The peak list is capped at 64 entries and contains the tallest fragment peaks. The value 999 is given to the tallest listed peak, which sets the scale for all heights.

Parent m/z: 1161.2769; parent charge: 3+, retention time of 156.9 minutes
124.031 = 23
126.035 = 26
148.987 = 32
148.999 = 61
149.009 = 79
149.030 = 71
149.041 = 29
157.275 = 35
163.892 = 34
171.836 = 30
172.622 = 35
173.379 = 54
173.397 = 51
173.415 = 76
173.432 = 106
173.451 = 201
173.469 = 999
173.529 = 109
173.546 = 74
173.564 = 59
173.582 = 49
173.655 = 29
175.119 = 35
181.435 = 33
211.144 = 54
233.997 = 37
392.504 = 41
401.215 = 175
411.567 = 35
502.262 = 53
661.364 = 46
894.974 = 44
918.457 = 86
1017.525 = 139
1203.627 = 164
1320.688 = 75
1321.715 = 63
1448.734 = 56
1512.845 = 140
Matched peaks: 175.119 = y(1) +R, 401.215 = y(3) +PE, 502.262 = y(4) +T, 918.457 = y(8), 1017.525 = y(9) +V, 1203.627 = y(11) +SV, 1512.845 = y(14) +PLV, 1320.688 = b(14), 1448.734 = b(15) +Q, 894.974 = b(19)-H2O++
Possible peptides:
* NTDAAAALLASHAIQGTLSYPLVSVVSESLTPER (0.90)
Modifications: none
Formula: C152H249N41O52
Precursor mass error: -0.3 ppm
Bond coverage: 9 of 33
Protein: Neurogenic locus notch homolog protein 2 (NOTCH2, Q04721)
Neutral mass: 3480.809 Da
Order taken from the database: N1-I14, G16-Y20, P21-V23, S24-V25, S27-L30, P32-E33

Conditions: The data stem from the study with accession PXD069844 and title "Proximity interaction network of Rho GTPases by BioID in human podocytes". The origin of the sample is Homo sapiens. The sample: material: immortalized podocytes, streptavidin pulldown. Peptides were produced with trypsin as the protease. Instrument for these spectra: Orbitrap Fusion.